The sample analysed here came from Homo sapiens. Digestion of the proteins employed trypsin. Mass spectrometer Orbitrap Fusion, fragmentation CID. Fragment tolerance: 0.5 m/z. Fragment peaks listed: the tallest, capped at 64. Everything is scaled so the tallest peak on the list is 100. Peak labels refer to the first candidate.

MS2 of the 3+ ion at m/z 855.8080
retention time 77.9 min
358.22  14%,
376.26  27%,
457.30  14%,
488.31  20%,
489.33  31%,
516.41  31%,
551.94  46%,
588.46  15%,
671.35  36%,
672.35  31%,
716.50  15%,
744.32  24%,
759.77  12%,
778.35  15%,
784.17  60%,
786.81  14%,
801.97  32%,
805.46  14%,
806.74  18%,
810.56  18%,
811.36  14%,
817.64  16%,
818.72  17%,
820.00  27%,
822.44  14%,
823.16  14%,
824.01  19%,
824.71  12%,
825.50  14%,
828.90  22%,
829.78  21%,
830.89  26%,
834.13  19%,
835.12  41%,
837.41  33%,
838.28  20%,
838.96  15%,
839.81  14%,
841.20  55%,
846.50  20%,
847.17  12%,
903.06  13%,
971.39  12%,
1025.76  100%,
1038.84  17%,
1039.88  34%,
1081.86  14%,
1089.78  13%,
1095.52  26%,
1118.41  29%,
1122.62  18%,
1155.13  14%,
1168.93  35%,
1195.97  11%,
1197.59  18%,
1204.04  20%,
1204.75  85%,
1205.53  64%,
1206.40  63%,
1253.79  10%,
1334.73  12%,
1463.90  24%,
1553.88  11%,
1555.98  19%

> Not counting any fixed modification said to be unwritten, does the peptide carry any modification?
Yes. What should be reported: a TMT 6/10/11-plex tag on the N-terminus, acetylation on K16 and a TMT 6/10/11-plex tag on K18.

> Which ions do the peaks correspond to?
376.26 [y1] | 489.33 [y2] | 716.50 [y4] | 817.64 [y5] | 551.94 [y7++] | 1025.76 [y15++] | 1089.78 [y16++] | 1118.41 [y17++] | 516.41 [b3] | 744.32 [b5] | 971.39 [b7] | 810.56 [b12++] | 1095.52 [b17++] | 358.22 [y1-H2O] | 488.31 [a3]

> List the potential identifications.
[+229.1629]-TGQPMINLYTDRETGK[+42.0106]LK[+229.1629] - 99%

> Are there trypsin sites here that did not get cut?
Count: 1. Location: after R12.

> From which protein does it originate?
RNA-binding protein FUS (FUS, P35637), residues 317 to 334.

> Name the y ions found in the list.
y1, y2, y4, y5, y7, y15, y16 and y17.

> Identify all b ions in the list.
b3, b5, b7, b12 and b17.